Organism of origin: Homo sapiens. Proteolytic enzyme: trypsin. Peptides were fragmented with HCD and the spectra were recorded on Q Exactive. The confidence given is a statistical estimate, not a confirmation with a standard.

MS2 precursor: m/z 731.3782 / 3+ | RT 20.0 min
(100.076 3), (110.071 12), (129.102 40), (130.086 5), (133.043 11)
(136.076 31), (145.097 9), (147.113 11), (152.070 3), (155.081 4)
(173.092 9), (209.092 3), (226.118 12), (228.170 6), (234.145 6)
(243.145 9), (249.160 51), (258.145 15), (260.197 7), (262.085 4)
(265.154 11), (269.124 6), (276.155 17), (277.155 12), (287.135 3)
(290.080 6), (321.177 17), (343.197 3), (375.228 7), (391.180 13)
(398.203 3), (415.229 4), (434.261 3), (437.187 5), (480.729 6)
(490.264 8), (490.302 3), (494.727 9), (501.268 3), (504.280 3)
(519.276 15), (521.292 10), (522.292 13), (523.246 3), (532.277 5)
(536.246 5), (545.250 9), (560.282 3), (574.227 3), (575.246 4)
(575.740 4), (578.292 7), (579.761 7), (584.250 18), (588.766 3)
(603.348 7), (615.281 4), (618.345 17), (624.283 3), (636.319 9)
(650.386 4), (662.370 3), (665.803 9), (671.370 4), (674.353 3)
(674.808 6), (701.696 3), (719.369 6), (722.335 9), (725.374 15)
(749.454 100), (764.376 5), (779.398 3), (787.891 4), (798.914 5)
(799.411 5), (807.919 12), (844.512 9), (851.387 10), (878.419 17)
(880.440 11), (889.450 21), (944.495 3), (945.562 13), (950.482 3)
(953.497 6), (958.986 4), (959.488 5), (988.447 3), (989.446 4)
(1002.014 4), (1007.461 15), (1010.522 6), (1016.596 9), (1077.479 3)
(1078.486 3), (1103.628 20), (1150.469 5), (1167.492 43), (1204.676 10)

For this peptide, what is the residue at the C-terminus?
K = lysine.

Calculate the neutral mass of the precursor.
2191.113 Da, i.e. (m/z − 1.00728) × 3.

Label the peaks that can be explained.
[(110.071, "imm. H"), (129.102, "y(1)-H2O"), (130.086, "y(1)-NH3"), (136.076, "imm. Y"), (145.097, "a(2)"), (147.113, "y(1)"), (155.081, "b(2)-H2O"), (173.092, "b(2)"), (228.170, "int VK"), (243.145, "int NK"), (258.145, "y(2)-H2O"), (269.124, "b(3)-H2O"), (276.155, "y(2)"), (287.135, "b(3)"), (343.197, "int VKD"), (391.180, "y(3)"), (398.203, "b(4)-NH3"), (415.229, "b(4)"), (494.727, "b(9) 2+"), (501.268, "y(4)-H2O"), (519.276, "y(4)"), (536.246, "b(10)-H2O 2+"), (545.250, "b(10) 2+"), (560.282, "b(5)-H2O"), (578.292, "b(5)"), (579.761, "b(11)-H2O 2+"), (588.766, "b(11) 2+"), (615.281, "b(12)-H2O 2+"), (618.345, "y(5)"), (624.283, "b(12) 2+"), (662.370, "y(12)-H2O 2+"), (665.803, "b(13)-H2O 2+"), (671.370, "y(12) 2+"), (674.808, "b(13) 2+"), (725.374, "precursor-H2O 3+"), (787.891, "b(15) 2+"), (798.914, "y(15)-H2O 2+"), (799.411, "y(15)-NH3 2+"), (807.919, "y(15) 2+"), (844.512, "y(7)"), (851.387, "b(8)"), (880.440, "y(16)-H2O 2+"), (889.450, "y(16) 2+"), (944.495, "y(17)-H2O 2+"), (945.562, "y(8)"), (950.482, "b(18)-NH3 2+"), (953.497, "y(17) 2+"), (958.986, "b(18) 2+"), (959.488, "b(18) 2+ M+1"), (988.447, "b(9)"), (1002.014, "y(18)-NH3 2+"), (1010.522, "y(18) 2+"), (1016.596, "y(9)"), (1103.628, "y(10)"), (1204.676, "y(11)")]

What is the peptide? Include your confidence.
ATNKYGTDHTSATLIVKDEK, 0.99

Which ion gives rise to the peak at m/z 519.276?
The ion y(4) gives the peak at m/z 519.276; it corresponds to the last 4 residues (KDEK), charge 1+.

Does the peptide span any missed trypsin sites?
The peptide has 2, after K4 and K17.

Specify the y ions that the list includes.
y1, y2, y3, y4, y5, y7, y8, y9, y10, y11, y12, y15, y16, y17 and y18.